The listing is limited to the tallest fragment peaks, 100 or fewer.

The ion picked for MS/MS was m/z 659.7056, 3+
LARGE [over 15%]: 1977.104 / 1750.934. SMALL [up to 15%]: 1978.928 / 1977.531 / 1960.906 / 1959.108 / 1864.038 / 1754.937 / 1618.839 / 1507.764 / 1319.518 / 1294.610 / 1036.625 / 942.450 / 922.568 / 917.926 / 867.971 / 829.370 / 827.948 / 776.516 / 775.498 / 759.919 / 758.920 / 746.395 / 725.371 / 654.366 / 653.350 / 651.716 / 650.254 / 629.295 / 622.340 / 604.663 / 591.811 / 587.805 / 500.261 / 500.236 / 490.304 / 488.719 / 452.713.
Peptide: ILPHHQNTGGFFVAVLVK, strong
Modified residues: none
Elemental formula: C94H145N25O22
Mass error: -2.3 ppm
Matched intensity: 76%
Bond coverage: 8 of 17
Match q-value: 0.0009
From protein: RNA cytosine C(5)-methyltransferase NSUN2 (Nsun2, Q1HFZ0)
Position in protein: 412-429
Species: Mus musculus
Neutral mass: 1976.095 Da
Residues the ladder does not order: P3-H4, H5-T8, F12-V15, L16-K18
Labelled peaks:
1977.104 → precursor
1750.934 → y16
775.498 → y7
1036.625 → y10
490.304 → y9^2
500.236 → internal PHHQ
922.568 → y8
1864.038 → y17
1618.839 → b15
758.920 → y14^2

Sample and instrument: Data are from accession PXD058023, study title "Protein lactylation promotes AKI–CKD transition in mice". The biological material was derived from Mus musculus. Recorded for this sample: material: kidney. The digestion used trypsin. MS used: timsTOF Pro. Peaks come from MaxQuant's processed lists, in which most multiply charged fragments are given as 1+.